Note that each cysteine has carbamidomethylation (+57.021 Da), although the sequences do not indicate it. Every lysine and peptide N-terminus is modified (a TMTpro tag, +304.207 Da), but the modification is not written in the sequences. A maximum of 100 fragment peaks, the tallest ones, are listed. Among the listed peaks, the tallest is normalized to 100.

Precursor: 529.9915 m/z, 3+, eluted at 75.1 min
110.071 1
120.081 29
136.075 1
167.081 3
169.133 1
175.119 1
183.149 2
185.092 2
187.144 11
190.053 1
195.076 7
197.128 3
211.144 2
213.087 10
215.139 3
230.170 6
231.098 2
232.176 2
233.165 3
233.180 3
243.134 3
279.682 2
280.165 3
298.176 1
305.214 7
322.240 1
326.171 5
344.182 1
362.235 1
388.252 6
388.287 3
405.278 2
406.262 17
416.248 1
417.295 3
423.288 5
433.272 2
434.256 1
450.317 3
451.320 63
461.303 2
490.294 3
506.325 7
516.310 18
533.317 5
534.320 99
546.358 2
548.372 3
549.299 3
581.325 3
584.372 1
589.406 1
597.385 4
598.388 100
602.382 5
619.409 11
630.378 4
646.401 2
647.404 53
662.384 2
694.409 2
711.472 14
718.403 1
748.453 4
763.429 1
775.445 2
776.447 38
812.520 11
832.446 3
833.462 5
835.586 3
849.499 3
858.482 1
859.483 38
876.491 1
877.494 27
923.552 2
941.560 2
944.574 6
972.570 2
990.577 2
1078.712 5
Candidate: TQIETLFK, probability 0.99
Modifications: only the fixed ones; Chemical formula: C61[13C]14H124N12[15N]4O20; Calculated monoisotopic mass: 1586.9529 Da; Protein match: Creatine kinase B-type (Ckb, P07335); Location: 258-265; Organism: Rattus norvegicus; Observed mass: 1586.953 Da; Peptide ends: one end was not made by the enzyme; Residues the ladder does not order: none
Interpreted peaks:
ion	m/z
y1	451.320
y2	598.388
y3	711.472
y4	812.520
y5	941.560
b1	406.262
b2	534.320
b3	647.404
b4	776.447
b5	877.494
b6	990.577
y5-H2O	923.552
b2-H2O	516.310
b3-NH3	630.378
b5-H2O	859.483
b6-H2O	972.570
a2	506.325
a3	619.409
a4	748.453
a5	849.499
internal-TL-CO	187.144
internal-TL-H2O	197.128
internal-ET-H2O	213.087
internal-TL	215.139
internal-ET	231.098
internal-IE	243.134
internal-IET-H2O	326.171
internal-IET	344.182
imm. F	120.081
whole tag	305.214

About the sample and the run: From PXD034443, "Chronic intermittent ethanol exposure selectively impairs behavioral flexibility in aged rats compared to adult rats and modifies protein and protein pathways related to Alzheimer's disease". Sample origin: Rattus norvegicus. Proteins were digested with trypsin. Acquisition instrument: Q Exactive HF.